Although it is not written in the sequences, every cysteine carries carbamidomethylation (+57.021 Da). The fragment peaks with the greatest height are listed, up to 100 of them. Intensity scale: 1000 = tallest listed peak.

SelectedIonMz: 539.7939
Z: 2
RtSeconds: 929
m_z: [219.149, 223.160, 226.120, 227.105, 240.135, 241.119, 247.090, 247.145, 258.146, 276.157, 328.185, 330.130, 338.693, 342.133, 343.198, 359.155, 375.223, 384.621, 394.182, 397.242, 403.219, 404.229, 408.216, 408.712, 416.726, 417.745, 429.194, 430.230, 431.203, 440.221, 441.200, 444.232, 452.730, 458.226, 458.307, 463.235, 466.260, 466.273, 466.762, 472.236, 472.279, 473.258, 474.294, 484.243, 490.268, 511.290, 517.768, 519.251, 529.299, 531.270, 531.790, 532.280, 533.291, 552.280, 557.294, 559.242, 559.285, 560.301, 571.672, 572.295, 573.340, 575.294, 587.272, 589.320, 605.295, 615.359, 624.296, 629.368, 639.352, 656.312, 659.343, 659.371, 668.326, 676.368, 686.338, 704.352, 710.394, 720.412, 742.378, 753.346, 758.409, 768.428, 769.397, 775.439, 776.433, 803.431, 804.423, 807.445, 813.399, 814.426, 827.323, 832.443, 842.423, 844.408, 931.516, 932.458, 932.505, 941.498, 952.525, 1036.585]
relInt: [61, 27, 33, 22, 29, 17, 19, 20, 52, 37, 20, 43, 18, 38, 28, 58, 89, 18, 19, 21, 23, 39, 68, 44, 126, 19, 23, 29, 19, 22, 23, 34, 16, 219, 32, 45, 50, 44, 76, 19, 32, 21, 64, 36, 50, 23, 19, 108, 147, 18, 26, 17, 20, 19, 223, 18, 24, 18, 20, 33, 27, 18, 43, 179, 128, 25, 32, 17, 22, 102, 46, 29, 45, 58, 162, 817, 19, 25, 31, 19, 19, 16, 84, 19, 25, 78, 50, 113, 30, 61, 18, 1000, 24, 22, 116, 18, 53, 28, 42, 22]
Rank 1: FVKDDVIDK
Match probability: 99%
PTMs: none
Molecular formula: C49H79N11O16
Theoretical neutral mass: 1077.5706 Da
Matched intensity: 39%
Bonds covered: 5 of 8
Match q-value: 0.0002
Measured neutral mass: 1077.573 Da
Order not shown by the fragments: K3-D4, I7-K9
Peak labels:
ion	m/z
y7	832.443
b8-NH3++	458.226
y5	589.320
b5	605.295
y7++	416.726
y8	931.516
y3	375.223
y7-NH3++	408.216
y4	474.294
y7-H2O	814.426
a2	219.149
internal-KDD	359.155
b4	490.268
y8++	466.260
internal-DDV	330.130
y5-NH3	572.295
internal-VKD	343.198
internal-DVI	328.185
b2	247.145

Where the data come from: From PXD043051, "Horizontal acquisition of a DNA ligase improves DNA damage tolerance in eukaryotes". Taxon: Adineta vaga. Sample conditions: material: whole animal soluble protein extract. The proteins were cleaved with trypsin. What were the spectra measured on? timsTOF Pro.